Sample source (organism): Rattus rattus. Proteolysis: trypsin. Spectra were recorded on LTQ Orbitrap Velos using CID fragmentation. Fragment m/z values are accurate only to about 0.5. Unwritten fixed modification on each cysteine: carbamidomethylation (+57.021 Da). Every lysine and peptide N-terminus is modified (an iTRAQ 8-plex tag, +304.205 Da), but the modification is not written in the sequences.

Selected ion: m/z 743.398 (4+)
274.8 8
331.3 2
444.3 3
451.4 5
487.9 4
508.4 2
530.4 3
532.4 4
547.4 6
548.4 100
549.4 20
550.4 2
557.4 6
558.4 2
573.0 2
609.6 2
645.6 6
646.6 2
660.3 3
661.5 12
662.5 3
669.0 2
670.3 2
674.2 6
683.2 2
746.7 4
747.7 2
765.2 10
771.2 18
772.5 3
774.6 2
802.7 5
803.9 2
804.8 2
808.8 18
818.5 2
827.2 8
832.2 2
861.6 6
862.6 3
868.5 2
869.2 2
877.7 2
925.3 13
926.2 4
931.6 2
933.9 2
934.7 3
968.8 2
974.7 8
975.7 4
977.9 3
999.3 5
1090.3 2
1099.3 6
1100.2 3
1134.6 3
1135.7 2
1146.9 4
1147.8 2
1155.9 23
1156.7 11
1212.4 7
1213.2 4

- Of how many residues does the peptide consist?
  The peptide is 20 residues long.

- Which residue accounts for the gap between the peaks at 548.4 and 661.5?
  The spacing of 113.1 matches leucine or isoleucine (L/I), whose residue mass is 113.1.

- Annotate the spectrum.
  y2++ = 274.8, y3++ = 331.3, y1 = 451.4, y2-H2O = 530.4, b2 = 532.4, y2 = 548.4, y2 iso1 = 549.4, b3 = 645.6, b3 iso1 = 646.6, y3 = 661.5, y3 iso1 = 662.5, y4 = 774.6, b5 = 861.6, b5 iso1 = 862.6, b13-H2O++ = 925.3, b6 = 974.7, b6 iso1 = 975.7, y14++ = 999.3, b7 = 1134.6, b7 iso1 = 1135.7, b17++ = 1155.9

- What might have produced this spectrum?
  NLITDICTEQCTLSDQLLPK
Probability: 0.99

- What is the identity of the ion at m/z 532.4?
  That's b2 at m/z 532.4, in other words the first 2 residues (NL), charge 1+.

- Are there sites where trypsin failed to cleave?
  None.

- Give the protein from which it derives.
  Nck-associated protein 1 (Nckap1, P55161, Rattus norvegicus), residues 612 to 631.